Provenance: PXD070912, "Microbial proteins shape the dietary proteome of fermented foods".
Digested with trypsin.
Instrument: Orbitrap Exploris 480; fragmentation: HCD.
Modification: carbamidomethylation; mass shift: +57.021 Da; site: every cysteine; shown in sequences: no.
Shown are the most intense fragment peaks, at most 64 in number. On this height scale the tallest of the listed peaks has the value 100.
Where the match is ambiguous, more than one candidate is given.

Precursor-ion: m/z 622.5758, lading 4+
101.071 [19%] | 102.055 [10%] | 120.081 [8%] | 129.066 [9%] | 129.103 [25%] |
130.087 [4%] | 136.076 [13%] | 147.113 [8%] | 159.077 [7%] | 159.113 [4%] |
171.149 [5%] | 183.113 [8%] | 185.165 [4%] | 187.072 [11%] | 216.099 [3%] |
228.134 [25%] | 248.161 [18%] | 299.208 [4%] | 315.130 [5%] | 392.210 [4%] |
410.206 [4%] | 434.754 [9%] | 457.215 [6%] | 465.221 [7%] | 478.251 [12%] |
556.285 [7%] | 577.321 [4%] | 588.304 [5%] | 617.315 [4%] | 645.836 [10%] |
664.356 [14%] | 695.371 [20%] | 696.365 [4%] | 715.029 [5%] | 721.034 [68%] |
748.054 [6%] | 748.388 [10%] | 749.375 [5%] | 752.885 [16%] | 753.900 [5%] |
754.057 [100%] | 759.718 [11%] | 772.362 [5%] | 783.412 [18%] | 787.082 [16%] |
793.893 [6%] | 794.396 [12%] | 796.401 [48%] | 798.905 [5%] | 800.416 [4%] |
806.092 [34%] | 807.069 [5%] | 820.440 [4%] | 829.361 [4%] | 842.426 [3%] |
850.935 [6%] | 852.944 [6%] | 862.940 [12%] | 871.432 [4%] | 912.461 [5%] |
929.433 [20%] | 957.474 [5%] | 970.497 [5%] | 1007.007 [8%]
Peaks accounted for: y1 +K 147.113; y2 +T 248.161; y4 +TE 478.251; y5 +V 577.321; y6 +S 664.356; y8 +GV 820.440; y12++ 645.836; y13++ +V 695.371; y14++ +D 752.885; y15++ +S 796.401; y16++ +I 852.944; y20+++ 721.034; y21+++ +V 754.057; y22+++ +V 787.082; y23+++ +G 806.092; b2 +AG 129.066; b3 +V 228.134; b8 783.412; b8++ 392.210; b17++ 862.940; y1-H2O 129.103; y1-NH3 130.087; a2 101.071; internal EG-CO 159.077; internal EG 187.072; internal GRQD 457.215; immonium E 102.055
Ranked matches: {"AGVVGRQDISDVARNEGVSVTETK": "99%"}
Modifications: none; Chemical formula: C102H175N33O39; Intensity explained: 69%; Bonds covered: 16 of 23; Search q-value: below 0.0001; Neutral mass: 2486.274 Da